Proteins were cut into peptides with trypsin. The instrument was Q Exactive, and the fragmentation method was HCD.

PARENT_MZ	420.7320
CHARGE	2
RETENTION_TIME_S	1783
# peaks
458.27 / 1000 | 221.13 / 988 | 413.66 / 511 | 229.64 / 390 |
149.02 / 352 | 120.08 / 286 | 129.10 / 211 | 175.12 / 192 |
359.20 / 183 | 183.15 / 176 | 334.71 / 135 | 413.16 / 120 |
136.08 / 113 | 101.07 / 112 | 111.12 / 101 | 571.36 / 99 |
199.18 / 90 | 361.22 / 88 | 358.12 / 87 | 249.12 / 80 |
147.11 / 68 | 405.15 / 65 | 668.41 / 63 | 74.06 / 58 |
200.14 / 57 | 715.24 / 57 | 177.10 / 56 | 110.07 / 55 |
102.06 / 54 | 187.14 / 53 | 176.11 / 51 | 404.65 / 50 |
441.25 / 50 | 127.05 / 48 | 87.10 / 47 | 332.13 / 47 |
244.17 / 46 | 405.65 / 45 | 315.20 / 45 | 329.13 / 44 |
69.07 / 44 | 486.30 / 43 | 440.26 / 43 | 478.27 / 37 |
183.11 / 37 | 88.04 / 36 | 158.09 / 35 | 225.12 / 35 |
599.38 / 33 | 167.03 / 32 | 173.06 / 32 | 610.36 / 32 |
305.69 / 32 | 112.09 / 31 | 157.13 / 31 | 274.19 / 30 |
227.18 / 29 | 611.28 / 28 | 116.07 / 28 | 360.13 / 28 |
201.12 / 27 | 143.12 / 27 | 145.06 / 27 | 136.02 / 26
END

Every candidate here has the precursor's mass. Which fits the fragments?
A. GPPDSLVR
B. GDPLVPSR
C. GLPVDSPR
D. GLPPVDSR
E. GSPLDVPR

B, that is, GDPLVPSR.

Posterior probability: 99%
Peak identities: 88.04 = imm. D, 112.09 = imm. R-NH3, 145.06 = a2, 158.09 = y1-NH3, 173.06 = b2, 175.12 = y1, 221.13 = y4-NH3++, 229.64 = y4++, 334.71 = y6++, 359.20 = y3, 440.26 = y4-H2O, 441.25 = y4-NH3, 458.27 = y4, 571.36 = y5, 668.41 = y6